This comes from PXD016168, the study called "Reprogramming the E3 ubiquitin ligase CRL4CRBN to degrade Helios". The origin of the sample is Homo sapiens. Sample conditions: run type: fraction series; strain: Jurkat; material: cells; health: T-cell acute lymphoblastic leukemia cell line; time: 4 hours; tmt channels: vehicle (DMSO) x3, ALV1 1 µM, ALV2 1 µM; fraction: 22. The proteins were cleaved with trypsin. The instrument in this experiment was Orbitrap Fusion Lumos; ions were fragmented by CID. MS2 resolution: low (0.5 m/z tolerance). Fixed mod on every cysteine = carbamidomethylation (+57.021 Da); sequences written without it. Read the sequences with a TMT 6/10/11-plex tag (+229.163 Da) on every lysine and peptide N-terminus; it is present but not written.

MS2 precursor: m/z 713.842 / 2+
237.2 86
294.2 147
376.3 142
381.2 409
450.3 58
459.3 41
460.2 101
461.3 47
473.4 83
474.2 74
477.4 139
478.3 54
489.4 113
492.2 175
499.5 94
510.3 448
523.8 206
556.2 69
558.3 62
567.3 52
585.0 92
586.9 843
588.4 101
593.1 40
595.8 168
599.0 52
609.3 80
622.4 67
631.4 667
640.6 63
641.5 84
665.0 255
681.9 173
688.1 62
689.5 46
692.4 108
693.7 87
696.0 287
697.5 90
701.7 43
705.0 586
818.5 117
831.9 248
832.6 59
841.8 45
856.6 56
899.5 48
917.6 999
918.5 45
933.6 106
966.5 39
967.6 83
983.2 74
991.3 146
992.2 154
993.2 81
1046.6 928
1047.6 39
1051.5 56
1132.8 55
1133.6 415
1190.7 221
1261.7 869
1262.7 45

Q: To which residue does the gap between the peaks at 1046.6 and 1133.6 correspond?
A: The interval measures 87.0 and matches serine (S), residue mass 87.0.

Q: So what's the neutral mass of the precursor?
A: That works out to 1425.669 Da: (m/z − 1.00728) × 2.

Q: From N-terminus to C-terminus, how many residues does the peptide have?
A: It contains 11 residues.

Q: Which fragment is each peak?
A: y2 at 237.2, y3 at 294.2, y4 at 381.2, b2 at 489.4, y5-H2O at 492.2, y5 at 510.3, b3 at 588.4, y6 at 609.3, a4 at 689.5, y7-H2O at 692.4, prec-H2O^2 at 705.0, b5 at 818.5, b6-H2O at 899.5, b6 at 917.6, b6 iso1 at 918.5, b7 at 1046.6, b7 iso1 at 1047.6, b8 at 1133.6, b9 at 1190.7, b10 at 1261.7, b10 iso1 at 1262.7

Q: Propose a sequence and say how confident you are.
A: VCVETVESGAM(ox) - 99%

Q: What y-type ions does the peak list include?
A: y2, y3, y4, y5 and y6.